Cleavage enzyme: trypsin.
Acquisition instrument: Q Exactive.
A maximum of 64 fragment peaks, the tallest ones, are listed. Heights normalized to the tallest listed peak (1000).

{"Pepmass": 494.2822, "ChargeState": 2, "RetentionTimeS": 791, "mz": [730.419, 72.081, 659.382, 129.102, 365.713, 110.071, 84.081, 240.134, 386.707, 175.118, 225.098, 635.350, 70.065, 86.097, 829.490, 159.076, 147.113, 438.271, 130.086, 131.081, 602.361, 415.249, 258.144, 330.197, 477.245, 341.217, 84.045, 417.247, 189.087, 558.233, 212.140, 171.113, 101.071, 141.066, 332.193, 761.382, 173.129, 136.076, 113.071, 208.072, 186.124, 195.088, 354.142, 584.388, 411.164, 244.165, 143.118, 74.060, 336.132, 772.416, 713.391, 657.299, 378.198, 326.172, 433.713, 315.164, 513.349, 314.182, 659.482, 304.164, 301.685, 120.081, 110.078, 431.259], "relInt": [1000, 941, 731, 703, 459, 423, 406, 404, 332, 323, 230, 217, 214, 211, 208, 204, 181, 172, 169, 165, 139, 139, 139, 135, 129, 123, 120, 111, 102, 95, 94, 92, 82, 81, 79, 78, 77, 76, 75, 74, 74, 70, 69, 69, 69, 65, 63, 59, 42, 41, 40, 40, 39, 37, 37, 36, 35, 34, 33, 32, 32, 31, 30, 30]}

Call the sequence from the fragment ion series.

With m/z 494.2822 and charge 2+, the precursor has a neutral mass of 986.550 Da.

y ions in order from the C-terminus, measured from water plus a proton (19.018):
y1 175.118: +156.100 = R
y2 304.164: +129.046 = E
y3 417.247: +113.083 = L/I
y5 602.361: +185.114 = tentatively G + K, order unknown
y6 659.382: +57.021 = G
y7 730.419: +71.037 = A
y8 829.490: +99.071 = V
The gap from the last y ion to the whole peptide (MH+) is 158.07, which corresponds to tentatively A + S, or G + T, order unknown

Stepping through the b ions from the N-terminus, beginning from a proton (1.007):
b2 159.076: +158.069 = tentatively A + S, or G + T, order unknown
b3 258.144: +99.068 = V

What the steps support is {158.069}VAG{185.114}LER; they leave the rest open. Mass does not tell L from I, so L stands for either.

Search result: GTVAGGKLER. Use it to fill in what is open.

158.069: GT, 158.069 by calculation
185.114: GK, 185.116 by calculation
Total: 986.551 Da calculated, 986.550 Da from the precursor.

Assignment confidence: 0.99
Marked peaks: 175.118: y1, 304.164: y2, 417.247: y3, 602.361: y5, 301.685: y5^2, 659.382: y6, 330.197: y6^2, 730.419: y7, 365.713: y7^2, 829.490: y8, 415.249: y8^2, 159.076: b2, 258.144: b3, 713.391: y7-NH3, 141.066: b2-H2O, 240.134: b3-H2O, 131.081: a2, 143.118: internal-VA-CO, 171.113: internal-VA, 186.124: internal-GK, 314.182: internal-AGGK, 72.081: V immonium, 74.060: T immonium, 84.045: E-H2O immonium, 84.081: K-NH3 immonium, 86.097: L/I immonium